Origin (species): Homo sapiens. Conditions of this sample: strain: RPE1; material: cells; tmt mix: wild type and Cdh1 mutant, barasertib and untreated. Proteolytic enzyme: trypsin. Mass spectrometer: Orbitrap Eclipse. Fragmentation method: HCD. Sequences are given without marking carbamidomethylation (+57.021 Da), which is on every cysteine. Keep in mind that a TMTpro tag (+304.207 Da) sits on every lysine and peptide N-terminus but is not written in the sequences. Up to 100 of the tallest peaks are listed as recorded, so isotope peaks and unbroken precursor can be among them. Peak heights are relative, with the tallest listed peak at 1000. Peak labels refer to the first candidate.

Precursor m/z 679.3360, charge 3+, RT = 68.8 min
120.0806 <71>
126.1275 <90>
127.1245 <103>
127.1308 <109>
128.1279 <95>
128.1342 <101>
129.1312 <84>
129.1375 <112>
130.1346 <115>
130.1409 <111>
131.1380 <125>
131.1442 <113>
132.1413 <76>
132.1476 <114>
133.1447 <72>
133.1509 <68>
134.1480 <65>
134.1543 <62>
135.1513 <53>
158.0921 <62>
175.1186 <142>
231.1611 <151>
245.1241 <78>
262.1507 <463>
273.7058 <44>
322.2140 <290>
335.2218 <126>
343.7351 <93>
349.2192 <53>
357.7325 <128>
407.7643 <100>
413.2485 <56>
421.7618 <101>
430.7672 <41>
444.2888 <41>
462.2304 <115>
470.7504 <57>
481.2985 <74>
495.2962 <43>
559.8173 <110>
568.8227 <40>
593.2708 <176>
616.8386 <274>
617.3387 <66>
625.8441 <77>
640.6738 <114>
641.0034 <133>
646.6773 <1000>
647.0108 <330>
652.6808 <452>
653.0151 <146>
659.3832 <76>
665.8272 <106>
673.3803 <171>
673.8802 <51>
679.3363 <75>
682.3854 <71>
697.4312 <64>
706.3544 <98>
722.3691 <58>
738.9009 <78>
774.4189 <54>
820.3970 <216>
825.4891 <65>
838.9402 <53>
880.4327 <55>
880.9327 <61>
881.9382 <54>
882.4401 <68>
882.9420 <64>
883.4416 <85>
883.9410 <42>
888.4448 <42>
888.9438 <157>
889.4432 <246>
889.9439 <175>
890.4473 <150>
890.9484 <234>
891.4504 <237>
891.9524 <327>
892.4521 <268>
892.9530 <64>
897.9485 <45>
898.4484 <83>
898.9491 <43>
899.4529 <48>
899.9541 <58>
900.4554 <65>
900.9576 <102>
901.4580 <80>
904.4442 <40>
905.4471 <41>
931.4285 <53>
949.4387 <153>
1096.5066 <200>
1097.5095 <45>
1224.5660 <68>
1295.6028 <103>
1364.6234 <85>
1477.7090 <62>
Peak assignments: 120.0806 immonium F; 126.1275 tag reporter; 127.1245 tag reporter; 127.1308 tag reporter; 128.1279 tag reporter; 128.1342 tag reporter; 129.1312 tag reporter; 129.1375 tag reporter; 130.1346 tag reporter; 130.1409 tag reporter; 131.1380 tag reporter; 131.1442 tag reporter; 132.1413 tag reporter; 132.1476 tag reporter; 133.1447 tag reporter; 133.1509 tag reporter; 134.1480 tag reporter; 134.1543 tag reporter; 135.1513 tag reporter; 158.0921 y1-NH3; 175.1186 y1; 231.1611 b1(2+); 245.1241 y2-NH3; 262.1507 y2; 322.2140 b3-H3PO4(2+); 357.7325 b4-H3PO4(2+); 421.7618 b5-H3PO4(2+); 462.2304 y4; 470.7504 b5(2+); 495.2962 b6-H3PO4(2+); 559.8173 b7-H3PO4(2+); 593.2708 y5; 616.8386 b8-H3PO4(2+); 617.3387 b8-H3PO4(2+) iso1; 646.6773 precursor-H3PO4(3+); 647.0108 precursor-H3PO4(3+) iso1; 665.8272 b8(2+); 673.3803 b9-H3PO4(2+); 673.8802 b9-H3PO4(2+) iso1; 679.3363 precursor(3+); 706.3544 y6; 722.3691 b9(2+); 738.9009 b10-H3PO4(2+); 774.4189 b11-H3PO4(2+); 820.3970 y7; 838.9402 b12-H3PO4(2+); 949.4387 y8; 1096.5066 y9; 1097.5095 y9 iso1; 1224.5660 y10; 1295.6028 y11; 1364.6234 y12-H3PO4; 1477.7090 y13-H3PO4
Call: RLS[Phospho]AQFENLMAESR
ID confidence: 99%
Other candidates: none
PTMs: phosphorylation on S3; Formula: C77[13C]7H140N23[15N]2O29PS; Mass error: -1.0 ppm; Matched intensity: 59%; Bonds covered: 11 of 13; Measured neutral mass: 2034.986 Da